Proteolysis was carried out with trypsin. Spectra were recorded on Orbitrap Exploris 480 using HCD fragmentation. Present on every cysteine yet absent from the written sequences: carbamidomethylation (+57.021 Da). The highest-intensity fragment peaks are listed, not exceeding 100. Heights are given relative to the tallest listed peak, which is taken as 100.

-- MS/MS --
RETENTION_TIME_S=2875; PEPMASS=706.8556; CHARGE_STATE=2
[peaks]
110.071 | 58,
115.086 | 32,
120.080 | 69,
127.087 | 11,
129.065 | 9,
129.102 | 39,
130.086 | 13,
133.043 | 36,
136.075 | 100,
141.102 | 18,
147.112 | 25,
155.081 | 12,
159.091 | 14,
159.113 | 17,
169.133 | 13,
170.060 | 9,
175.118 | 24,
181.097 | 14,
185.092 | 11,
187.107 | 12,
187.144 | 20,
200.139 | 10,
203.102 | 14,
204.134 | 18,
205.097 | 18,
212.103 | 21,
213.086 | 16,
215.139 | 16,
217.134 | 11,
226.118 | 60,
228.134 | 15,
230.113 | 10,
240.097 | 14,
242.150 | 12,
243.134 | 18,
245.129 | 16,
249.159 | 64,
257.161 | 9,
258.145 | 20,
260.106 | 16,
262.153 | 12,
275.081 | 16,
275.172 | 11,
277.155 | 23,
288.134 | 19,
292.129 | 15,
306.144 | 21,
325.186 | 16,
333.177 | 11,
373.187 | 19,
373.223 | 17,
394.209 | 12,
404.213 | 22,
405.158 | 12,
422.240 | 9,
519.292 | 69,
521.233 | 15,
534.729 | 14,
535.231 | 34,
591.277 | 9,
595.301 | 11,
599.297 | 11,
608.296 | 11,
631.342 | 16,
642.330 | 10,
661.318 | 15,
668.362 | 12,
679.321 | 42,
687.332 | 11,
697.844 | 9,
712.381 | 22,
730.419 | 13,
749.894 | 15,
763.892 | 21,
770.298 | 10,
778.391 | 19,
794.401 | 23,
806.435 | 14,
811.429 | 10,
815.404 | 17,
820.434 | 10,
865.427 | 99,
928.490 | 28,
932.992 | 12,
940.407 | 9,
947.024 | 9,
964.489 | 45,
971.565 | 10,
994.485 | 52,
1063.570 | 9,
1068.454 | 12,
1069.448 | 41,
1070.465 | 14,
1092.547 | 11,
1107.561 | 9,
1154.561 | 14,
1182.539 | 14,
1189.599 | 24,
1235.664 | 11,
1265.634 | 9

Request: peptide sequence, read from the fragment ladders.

The 2+ precursor ion, m/z 706.8556, has neutral mass 1411.697 Da.

With water plus a proton (19.018) as the starting point, the y ladder from the C-terminus reads:
y1 147.112: +128.094 = K
y2 204.134: +57.022 = G
y3 333.177: +129.043 = E
y4 404.213: +71.036 = A
y6 631.342: +227.129 = a gap that fits A + R, or L/I + N, or Q + V (order open)
y7 794.401: +163.059 = Y
y8 865.427: +71.026 = A
y9 994.485: +129.058 = E
y10 1107.561: +113.076 = L/I
y12 1265.634: +158.073 = a gap that fits A + S, or G + T (order open)
Gap between the last y ion and the whole peptide (MH+): 147.07 = F

b ions read from the N-terminal end; the starting point is a proton (1.007):
b2 205.097: +204.090 = a gap that fits F + G (order open)
b3 306.144: +101.047 = T

b 205.097 plus y 1265.634 differs from the neutral mass plus two protons by 57.02 = G

These steps get as far as FGTLEAY[gap 227.129]AEGK, leaving the gaps open. Mass does not tell L from I, so L stands for either.

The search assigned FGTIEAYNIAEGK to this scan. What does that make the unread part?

- NI: calculated 227.127, observed 227.129
Whole peptide: calculated 1411.698 Da, measured 1411.697.

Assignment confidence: 99%
Identified fragments: 147.112 is y1, 204.134 is y2, 333.177 is y3, 404.213 is y4, 631.342 is y6, 794.401 is y7, 865.427 is y8, 994.485 is y9, 1107.561 is y10, 1265.634 is y12, 205.097 is b2, 306.144 is b3, 129.102 is y1-H2O, 130.086 is y1-NH3, 187.107 is y2-NH3, 288.134 is b3-H2O, 697.844 is prec-H2O²⁺, 120.080 is Imm-F, 136.075 is Imm-Y